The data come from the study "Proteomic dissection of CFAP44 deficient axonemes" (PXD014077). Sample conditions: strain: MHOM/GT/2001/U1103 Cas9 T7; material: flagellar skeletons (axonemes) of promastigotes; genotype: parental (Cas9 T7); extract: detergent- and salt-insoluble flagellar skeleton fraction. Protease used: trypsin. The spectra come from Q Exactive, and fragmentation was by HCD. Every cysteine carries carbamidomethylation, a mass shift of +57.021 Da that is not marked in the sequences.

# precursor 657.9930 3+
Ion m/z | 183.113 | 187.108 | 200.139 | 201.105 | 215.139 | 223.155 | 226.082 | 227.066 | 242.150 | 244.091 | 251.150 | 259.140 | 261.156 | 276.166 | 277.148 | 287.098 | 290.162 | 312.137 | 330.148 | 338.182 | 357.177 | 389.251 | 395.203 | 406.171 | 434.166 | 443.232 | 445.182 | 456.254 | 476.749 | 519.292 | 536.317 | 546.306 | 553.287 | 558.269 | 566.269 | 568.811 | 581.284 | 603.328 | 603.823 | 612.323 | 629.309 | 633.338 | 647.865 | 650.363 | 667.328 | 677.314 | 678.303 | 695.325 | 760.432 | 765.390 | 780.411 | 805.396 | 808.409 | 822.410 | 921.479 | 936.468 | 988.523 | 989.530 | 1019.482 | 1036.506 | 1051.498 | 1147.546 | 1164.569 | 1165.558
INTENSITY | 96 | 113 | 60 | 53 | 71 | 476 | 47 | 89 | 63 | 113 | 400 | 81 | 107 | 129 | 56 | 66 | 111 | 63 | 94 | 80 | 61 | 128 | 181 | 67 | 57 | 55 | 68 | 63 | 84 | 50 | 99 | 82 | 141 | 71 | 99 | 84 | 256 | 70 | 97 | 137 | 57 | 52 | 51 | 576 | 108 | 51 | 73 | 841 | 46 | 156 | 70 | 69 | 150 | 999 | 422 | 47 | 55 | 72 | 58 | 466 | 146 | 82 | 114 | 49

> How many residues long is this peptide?
17 residues.

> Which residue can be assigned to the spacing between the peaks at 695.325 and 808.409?
Subtraction gives 113.084, which matches the residue mass of leucine or isoleucine (L/I) (113.084).

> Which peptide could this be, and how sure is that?
HISGWNLQDVGDNFLTR (0.99)

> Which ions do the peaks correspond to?
mz,ion
215.139,internal-LT
223.155,a2
242.150,internal-LQ
244.091,internal-QD
251.150,b2
259.140,y2-NH3
276.166,y2
287.098,internal-GDN
338.182,b3
357.177,internal-LQD
389.251,y3
395.203,b4
434.166,internal-GDNF
445.182,internal-SGWN
519.292,y4-NH3
536.317,y4
553.287,a5
581.284,b5
633.338,y5-NH3
650.363,y5
667.328,a6
677.314,b6-H2O
678.303,b6-NH3
695.325,b6
765.390,y6
780.411,a7
808.409,b7
822.410,y7
921.479,y8
936.468,b8
1019.482,y9-NH3
1036.506,y9
1051.498,b9
1147.546,y10-NH3
1164.569,y10

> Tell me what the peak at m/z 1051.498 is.
The peak at m/z 1051.498 is b9: the first 9 residues (HISGWNLQD), charge 1+.

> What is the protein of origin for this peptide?
Dynein heavy chain (LMXM_33_3880, E9B5I1), residues 2482 to 2498.

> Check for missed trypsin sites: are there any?
None.